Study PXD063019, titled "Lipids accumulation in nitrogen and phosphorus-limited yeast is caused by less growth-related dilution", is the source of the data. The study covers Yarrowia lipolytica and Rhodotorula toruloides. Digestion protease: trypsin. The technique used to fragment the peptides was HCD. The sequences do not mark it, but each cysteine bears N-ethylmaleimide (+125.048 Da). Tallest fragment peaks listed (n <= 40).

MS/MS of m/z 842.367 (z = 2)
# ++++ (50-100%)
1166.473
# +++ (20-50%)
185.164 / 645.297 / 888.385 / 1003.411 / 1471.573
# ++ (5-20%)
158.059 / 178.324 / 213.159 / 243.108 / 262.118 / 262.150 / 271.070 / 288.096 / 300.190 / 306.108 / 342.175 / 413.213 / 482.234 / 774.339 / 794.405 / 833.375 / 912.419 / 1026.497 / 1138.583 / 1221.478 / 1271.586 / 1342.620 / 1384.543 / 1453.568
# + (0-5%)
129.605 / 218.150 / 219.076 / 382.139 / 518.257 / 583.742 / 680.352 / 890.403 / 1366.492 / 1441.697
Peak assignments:
262.15  y2 +SR
482.23  y4 +GY
645.30  y5 +Y
774.34  y6 +E
888.39  y7 +N
1003.41  y8 +D
1166.47  y9 +Y
583.74  y9²⁺
1384.54  y10 +W[+31.9898]
1471.57  y11 +S
213.16  b2 +LV
300.19  b3 +S
518.26  b4 +W[+31.9898]
1453.57  y11-H2O
185.16  a2
288.10  int(SW[+31.9898]-H2O)
306.11  int(SW[+31.9898])
382.14  int(W[+31.9898]Y)
Possible peptides: {"LVSW[+31.9898]YDNEYGYSR": "90%"}
Mods: dioxidation on W4
Elemental formula: C76H102N18O26
Theoretical neutral mass: 1682.7213 Da
Backbone bonds with an ion: 9 of 12
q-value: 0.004
Protein: Glyceraldehyde-3-phosphate dehydrogenase (FGENESH: predicted gene_13.158, A0A0K3CP51)